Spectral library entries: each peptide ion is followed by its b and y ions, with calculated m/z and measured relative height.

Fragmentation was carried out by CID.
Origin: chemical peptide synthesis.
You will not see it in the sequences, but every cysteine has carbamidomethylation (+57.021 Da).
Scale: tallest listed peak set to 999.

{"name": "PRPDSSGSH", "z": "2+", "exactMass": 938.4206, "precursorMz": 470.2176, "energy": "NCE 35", "mz": [589.221,421.691,686.274,784.358,254.161,156.077,697.326,640.305,553.273,392.683,466.241,194.085,243.109,300.130,237.601,277.140,351.214,387.162,343.641,349.167,842.375,233.624,320.656], "intensity": [999,390,290,270,250,200,150,140,100,80,80,50,50,50,40,40,30,30,20,20,20,10,10], "label": ["y6","y8++","y7","b8","b2","y1","b7","b6","b5","b8++","b4","y4++","y2","y3","y5++","b5++","b3","y4","y7++","b7++","y8","b4++","b6++"]}

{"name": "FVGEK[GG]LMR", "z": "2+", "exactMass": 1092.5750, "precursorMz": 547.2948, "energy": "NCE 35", "mz": [847.445,424.226,473.761,661.381,247.144,306.159,419.243,919.471,433.208,788.430,175.119,675.346,790.424,304.166,331.194,946.514,395.716,460.239], "intensity": [999,450,180,160,150,120,100,100,90,80,60,60,60,40,40,40,30,30], "label": ["y6","y6++","y7++","y4","b2","y2","y3","b7","b4","b6","y1","b5","y5","b3","y4++","y7","y5++","b7++"]}

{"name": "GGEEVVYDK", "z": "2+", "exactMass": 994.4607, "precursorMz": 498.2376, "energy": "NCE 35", "mz": [524.271,425.203,623.340,472.204,752.383,571.272,734.336,373.135,441.216,262.140,244.093,849.362,469.727,881.425,147.113,262.639,312.174], "intensity": [999,929,609,500,450,440,230,220,220,210,130,100,70,50,20,20,20], "label": ["y4","y3","y5","b5","y6","b6","b7","b4","y7++","y2","b3","b8","y8++","y7","y1","y4++","y5++"]}

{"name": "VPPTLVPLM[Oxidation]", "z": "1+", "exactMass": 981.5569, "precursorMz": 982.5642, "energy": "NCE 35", "mz": [607.381,508.313,376.190,817.518,883.496,475.258,786.443,704.434], "intensity": [999,240,140,140,50,40,40,30], "label": ["b6","b5","y3","b8","y8","y4","y7","b7"]}

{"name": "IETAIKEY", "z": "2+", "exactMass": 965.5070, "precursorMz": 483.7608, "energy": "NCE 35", "mz": [724.388,243.134,785.440,439.219,552.303,623.340,182.081,528.303,344.182,415.219,656.398,853.430,311.124,393.224], "intensity": [999,461,192,135,135,135,115,96,77,58,58,58,38,38], "label": ["y6","b2","b7","y3","y4","y5","y1","b5","b3","b4","b6","y7","y2","b7++"]}